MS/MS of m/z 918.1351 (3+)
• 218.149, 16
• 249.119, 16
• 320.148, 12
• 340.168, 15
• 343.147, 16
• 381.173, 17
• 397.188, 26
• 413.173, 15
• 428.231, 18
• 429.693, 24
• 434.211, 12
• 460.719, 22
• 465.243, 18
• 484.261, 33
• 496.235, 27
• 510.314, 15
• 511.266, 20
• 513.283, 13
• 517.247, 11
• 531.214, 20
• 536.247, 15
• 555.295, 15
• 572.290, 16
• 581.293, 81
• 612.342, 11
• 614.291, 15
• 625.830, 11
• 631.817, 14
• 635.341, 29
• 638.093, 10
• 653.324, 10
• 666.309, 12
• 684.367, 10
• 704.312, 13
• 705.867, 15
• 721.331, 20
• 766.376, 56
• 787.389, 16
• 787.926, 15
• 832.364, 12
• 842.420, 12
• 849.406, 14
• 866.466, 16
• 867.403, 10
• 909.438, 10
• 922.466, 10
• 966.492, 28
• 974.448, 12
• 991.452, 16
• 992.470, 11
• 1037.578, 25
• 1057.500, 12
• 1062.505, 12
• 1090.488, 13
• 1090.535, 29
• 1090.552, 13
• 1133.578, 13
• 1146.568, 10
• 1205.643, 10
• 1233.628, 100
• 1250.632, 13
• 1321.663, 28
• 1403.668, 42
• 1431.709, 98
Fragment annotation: 1233.63: y_13-17, 1431.71: b_15, 581.29: b_12(2+), 766.38: y_7, 1090.54: b_11, 635.34: y_6, 1321.66: y_14, 966.49: y_9, 496.24: b_10(2+), 460.72: b_9(2+), 721.33: b_7, 218.15: y_2, 787.39: b_17(2+), 991.45: b_10, 572.29: b_12-18(2+), 536.25: b_5, 849.41: b_8, 704.31: b_7-17, 1250.63: y_13, 1090.55: y_11-18, 974.45: b_10-17, 832.36: b_8-17, 625.83: y_13(2+)
Shortlist:
1. AAQHQANQAAVAAQAAAAAATVMTQSTAK, very high, 99%
Calculated mass: 2751.3722 Da; Explained intensity: 52%; Bond coverage: 14 of 28; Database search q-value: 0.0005; Measured neutral mass: 2751.383 Da; Order taken from the database: A1-Q5, A6-N7, A13-A15, T21-V22, T24-T27, A28-K29

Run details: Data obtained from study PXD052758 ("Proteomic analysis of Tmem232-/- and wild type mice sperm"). The biological source of the sample is Mus musculus. Conditions of this sample: material: sperm from caudal epididymis; time: 8 weeks old; multiplexed genotypes: Tmem232 knockout and wild type. The digest was prepared with trypsin. The instrument in this experiment was timsTOF Pro. These are deconvoluted peaks, so an ion of higher charge, the precursor included, can appear at its 1+ m/z.